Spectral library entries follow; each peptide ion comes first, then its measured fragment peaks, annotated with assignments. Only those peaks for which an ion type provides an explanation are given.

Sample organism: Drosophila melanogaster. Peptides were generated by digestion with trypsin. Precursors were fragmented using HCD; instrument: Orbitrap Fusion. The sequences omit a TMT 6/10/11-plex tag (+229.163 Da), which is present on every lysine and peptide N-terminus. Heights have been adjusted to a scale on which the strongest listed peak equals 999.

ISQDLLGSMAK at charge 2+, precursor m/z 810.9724
230.170 999 whole tag
315.258 181 a1
331.124 45 internal-SQD
343.253 207 b1
376.275 364 y1
430.285 94 b2
447.311 159 y2
530.347 46 a3
558.342 43 b3
578.352 61 y3
665.383 82 y4
673.370 428 b4
722.405 242 y5
786.454 203 b5
801.965 47 precursor-18^2
835.489 134 y6
871.544 28 a6
899.537 140 b6
948.572 163 y7
956.559 59 b7
1025.582 29 b8-18
1043.591 50 b8
1063.600 52 y8
1156.618 34 b9-18
1174.631 36 b9
1245.672 33 b10
1278.689 152 y10
Estimated probability: 0.99

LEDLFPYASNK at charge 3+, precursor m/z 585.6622
120.081 397 imm(F)
136.075 51 imm(Y)
207.112 16 internal-YA-28
230.170 270 whole tag
233.128 340 internal-PY-28
235.107 14 internal-YA
261.123 174 internal-PY
315.258 27 a1
332.159 62 internal-PYA
343.253 63 b1
376.275 203 y1
444.300 14 a2
454.754 46 y6^2
472.295 56 b2
473.289 30 y2-17
490.318 201 y2
559.338 26 y3-18
560.322 25 y3-17
577.349 537 y3
587.322 999 b3
630.376 43 y4-18
631.355 22 y4-17
648.386 534 y4
672.411 71 a4
700.406 849 b4
793.438 20 y5-18
794.418 14 y5-17
811.449 215 y5
819.479 192 a5
829.463 14 b5-18
847.474 739 b5
890.496 15 y6-18
891.477 14 y6-17
908.502 156 y6
1079.593 10 a7
1107.588 11 b7
Estimated probability: 0.99

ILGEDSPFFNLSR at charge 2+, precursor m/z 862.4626
120.081 118 imm(F)
158.092 69 y1-17
175.118 263 y1
230.169 999 whole tag
262.118 40 internal-FN
262.150 54 y2
315.258 391 a1
343.253 495 b1
358.207 40 y3-17
375.234 40 y3
392.195 37 internal-PFF
428.342 40 a2
456.337 181 b2
472.249 57 y4-17
489.276 35 y4
506.239 46 internal-PFFN
513.358 139 b3
614.405 49 a4
636.344 52 y5
642.400 80 b4
757.427 323 b5
816.464 42 a6
826.448 77 b6-18
844.459 246 b6
880.465 99 y7
950.478 38 y8-17
967.496 501 y8
1060.588 43 a8
1061.589 46 a8+i
1082.520 70 y9
1088.578 117 b8
1268.587 141 y11
1269.590 167 y11+i
1349.691 38 b10
1350.691 53 b10+i
1381.668 208 y12
1382.672 264 y12+i
Estimated probability: 0.99

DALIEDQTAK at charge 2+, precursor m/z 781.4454
230.170 747 whole tag
345.197 665 b1
376.276 499 y1
388.240 263 a2
416.234 711 b2
447.313 319 y2
501.324 252 a3
529.319 999 b3
548.361 260 y3
614.408 88 a4
642.404 470 b4
658.410 61 y4-18
659.393 142 y4-17
676.420 509 y4
743.452 42 a5
771.447 269 b5
791.447 263 y5
886.474 654 b6
902.479 64 y6-18
920.490 388 y6
986.537 47 a7
1014.532 163 b7
1033.574 256 y7
1087.585 28 a8
1097.568 42 b8-18
1115.581 107 b8
1146.659 110 y8
1168.607 32 b9-18
1186.617 64 b9
1217.695 127 y9
Estimated probability: 0.99

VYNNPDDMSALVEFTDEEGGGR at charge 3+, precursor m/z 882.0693
120.081 105 imm(F)
136.075 77 imm(Y)
158.092 76 y1-17
175.118 126 y1
213.087 107 internal-PD
229.118 78 internal-VE
230.170 761 whole tag
327.129 59 internal-NPD
328.113 414 internal-PDD
329.238 154 b1
346.182 223 y4
475.224 120 y5
492.301 92 b2
586.256 75 y6-18
604.267 310 y6
606.343 252 b3
692.392 120 a4
703.359 108 b4-17
719.294 142 y7
720.386 999 b4
820.341 213 y8
932.465 147 b6
967.409 270 y9
1047.491 423 b7
1078.441 71 y10-18
1096.450 380 y10
1195.518 239 y11
1247.552 65 b9-18
1308.600 83 y12
1309.606 95 y12+i
1336.603 90 b10
Estimated probability: 0.99